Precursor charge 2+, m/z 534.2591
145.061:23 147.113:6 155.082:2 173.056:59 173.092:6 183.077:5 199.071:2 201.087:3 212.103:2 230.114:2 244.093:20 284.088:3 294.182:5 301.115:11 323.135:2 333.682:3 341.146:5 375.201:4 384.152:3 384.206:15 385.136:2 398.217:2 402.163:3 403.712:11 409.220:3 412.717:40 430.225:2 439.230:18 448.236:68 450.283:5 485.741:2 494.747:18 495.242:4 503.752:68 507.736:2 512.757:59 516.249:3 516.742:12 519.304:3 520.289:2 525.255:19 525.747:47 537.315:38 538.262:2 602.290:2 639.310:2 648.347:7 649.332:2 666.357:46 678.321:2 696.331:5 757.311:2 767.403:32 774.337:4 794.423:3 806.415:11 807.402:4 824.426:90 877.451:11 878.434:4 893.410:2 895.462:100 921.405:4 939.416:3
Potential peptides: {"[Carbamyl]-EAGTESRFK": "90%"}
Calculated mass: 1066.5043 Da
Precursor error: -0.6 ppm
Bond coverage: 8 of 8
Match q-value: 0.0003
Order taken from the database: none
Fragment annotation:
145.061 23 a1
147.113 6 y1
155.082 2 ?
173.056 59 b1
173.092 6 ?
183.077 5 ?
199.071 2 ?
201.087 3 ?
212.103 2 int AGT-H2O
230.114 2 int AGT
244.093 20 b2
284.088 3 ?
294.182 5 y2
301.115 11 b3
323.135 2 ?
333.682 3 y5^2
341.146 5 ?
375.201 4 y6-H2O^2
384.152 3 b4-H2O
384.206 15 y6^2
385.136 2 ?
398.217 2 ?
402.163 3 b4
403.712 11 y7-H2O^2
409.220 3 ?
412.717 40 y7^2
430.225 2 ?
439.230 18 y8-H2O^2
448.236 68 y8^2
450.283 5 y3
485.741 2 ?
494.747 18 ?
495.242 4 ?
503.752 68 ?
507.736 2 ?
512.757 59 ?
516.249 3 ?
516.742 12 ?
519.304 3 y4-H2O
520.289 2 y4-NH3
525.255 19 precursor-H2O^2
525.747 47 precursor-NH3^2
537.315 38 y4
538.262 2 ?
602.290 2 ?
639.310 2 ?
648.347 7 y5-H2O
649.332 2 y5-NH3
666.357 46 y5
678.321 2 ?
696.331 5 ?
757.311 2 b7-NH3
767.403 32 y6
774.337 4 b7
794.423 3 ?
806.415 11 y7-H2O
807.402 4 y7-NH3
824.426 90 y7
877.451 11 y8-H2O
878.434 4 y8-NH3
893.410 2 a8
895.462 100 y8
921.405 4 b8
939.416 3 ?

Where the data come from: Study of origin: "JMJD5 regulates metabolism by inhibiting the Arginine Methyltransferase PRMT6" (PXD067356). Species listed for the study: Homo sapiens and Mus musculus. Experimental condition: genotype: JMJD5 catalytically dead mutant. The digesting enzyme was trypsin. Precursors were fragmented using HCD; instrument: Orbitrap Fusion Lumos.